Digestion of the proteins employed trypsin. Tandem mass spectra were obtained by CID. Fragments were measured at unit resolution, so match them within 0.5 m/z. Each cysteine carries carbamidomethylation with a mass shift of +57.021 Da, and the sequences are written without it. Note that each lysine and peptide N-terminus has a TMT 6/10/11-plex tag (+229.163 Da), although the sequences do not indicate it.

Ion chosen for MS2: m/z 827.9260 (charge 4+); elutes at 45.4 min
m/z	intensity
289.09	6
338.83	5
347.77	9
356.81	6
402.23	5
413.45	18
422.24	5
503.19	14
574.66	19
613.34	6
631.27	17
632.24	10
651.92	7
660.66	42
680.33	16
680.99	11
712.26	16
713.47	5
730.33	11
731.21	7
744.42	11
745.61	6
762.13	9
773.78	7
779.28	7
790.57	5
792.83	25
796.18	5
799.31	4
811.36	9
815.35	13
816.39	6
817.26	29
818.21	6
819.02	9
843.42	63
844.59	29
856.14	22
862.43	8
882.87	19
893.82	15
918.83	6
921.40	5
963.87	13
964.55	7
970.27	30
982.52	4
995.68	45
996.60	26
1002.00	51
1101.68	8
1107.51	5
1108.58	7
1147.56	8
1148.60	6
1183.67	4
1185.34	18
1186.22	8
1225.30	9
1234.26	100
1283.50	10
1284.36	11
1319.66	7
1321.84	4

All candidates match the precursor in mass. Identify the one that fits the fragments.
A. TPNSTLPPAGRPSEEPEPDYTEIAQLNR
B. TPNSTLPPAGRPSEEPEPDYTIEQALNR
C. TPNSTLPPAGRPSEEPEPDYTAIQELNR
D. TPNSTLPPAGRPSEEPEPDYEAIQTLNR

D. Matches (b and y ions) = 18 for A, 18 for B, 18 for C and 22 for D.

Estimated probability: 0.99
Peak assignments: 289.09 -> y2, 402.23 -> y3, 503.19 -> y4, 613.34 -> y5-H2O, 631.27 -> y5, 712.26 -> b5-H2O, 730.33 -> b5, 744.42 -> y6, 745.61 -> y6 isotope, 815.35 -> y7, 816.39 -> y7 isotope, 843.42 -> b6, 844.59 -> b6 isotope, 882.87 -> b15++, 995.68 -> b17++, 1101.68 -> b19++, 1107.51 -> y9, 1108.58 -> b9, 1147.56 -> b10-H2O, 1185.34 -> y21++, 1283.50 -> b22++, 1319.66 -> y11